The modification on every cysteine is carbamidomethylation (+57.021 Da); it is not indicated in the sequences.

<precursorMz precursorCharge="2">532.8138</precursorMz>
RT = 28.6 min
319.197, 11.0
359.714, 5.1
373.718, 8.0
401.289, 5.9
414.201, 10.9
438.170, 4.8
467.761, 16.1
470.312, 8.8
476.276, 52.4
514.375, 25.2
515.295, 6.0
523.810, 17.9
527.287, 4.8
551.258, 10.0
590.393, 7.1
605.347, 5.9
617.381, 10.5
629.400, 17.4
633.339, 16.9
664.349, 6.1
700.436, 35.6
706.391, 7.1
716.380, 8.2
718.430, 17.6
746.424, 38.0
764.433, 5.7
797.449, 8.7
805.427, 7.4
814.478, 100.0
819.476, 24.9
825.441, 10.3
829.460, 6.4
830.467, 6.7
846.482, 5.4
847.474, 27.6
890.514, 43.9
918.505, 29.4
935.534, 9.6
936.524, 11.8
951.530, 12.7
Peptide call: IHNADIILR
Reliability: low
Alternatives: IHNADIIIR (low)
Neutral mass: 1063.613 Da
Identified fragments (top candidate): 401.289 is y3, 414.201 is internal-NADI, 467.761 is y8-NH3^2, 476.276 is y8^2, 514.375 is y4, 523.810 is parent-H2O^2, 551.258 is b5, 629.400 is y5, 664.349 is b6, 700.436 is y6, 797.449 is y7-NH3, 814.478 is y7, 890.514 is b8, 951.530 is y8

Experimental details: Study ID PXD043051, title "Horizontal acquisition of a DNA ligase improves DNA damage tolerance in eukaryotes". Material from Adineta vaga was analysed. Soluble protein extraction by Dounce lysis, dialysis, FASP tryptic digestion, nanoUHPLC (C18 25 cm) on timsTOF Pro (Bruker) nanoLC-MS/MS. Sample details: material: whole animal soluble protein extract. Cleaved with trypsin. Acquired on timsTOF Pro.